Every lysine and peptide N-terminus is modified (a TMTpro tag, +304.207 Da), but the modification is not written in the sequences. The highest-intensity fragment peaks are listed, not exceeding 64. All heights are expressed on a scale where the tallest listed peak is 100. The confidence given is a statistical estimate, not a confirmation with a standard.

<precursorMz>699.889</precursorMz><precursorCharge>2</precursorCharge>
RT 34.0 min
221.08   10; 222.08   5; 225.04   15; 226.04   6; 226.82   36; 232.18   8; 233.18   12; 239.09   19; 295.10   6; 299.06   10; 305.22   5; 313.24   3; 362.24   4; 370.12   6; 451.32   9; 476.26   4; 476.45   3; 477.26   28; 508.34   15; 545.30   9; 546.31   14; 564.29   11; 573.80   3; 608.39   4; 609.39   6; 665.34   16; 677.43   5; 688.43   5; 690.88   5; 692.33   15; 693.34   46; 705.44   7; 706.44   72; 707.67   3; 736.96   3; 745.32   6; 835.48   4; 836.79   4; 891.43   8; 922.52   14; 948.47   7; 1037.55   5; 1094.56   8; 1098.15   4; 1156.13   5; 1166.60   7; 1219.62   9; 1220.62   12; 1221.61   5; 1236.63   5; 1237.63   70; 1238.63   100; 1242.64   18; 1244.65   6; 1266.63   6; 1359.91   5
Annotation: y1 +K (451.32), y2 +G (508.34), y3 +T (609.39), y4 +P (706.44), y5 +E (835.48), y6 +S (922.52), y7 +D (1037.55), b1 +G (362.24), b2 +D (477.26), b3 +S (564.29), b4 +E (693.34), b6 +PT (891.43), b7 +G (948.47), y4-H2O (688.43), a4 (665.34), precursor-H2O++ (690.88), cleaved tag (305.22)
Sequence: GDSEPTGK
Conf.: very strong, 99%
Other possibilities: none close
Mods: only the fixed ones; Share of listed intensity explained: 35%; Bond coverage: 7 of 7

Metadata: The protein sample was treated with trypsin for digestion. What were the spectra measured on? Orbitrap Fusion Lumos.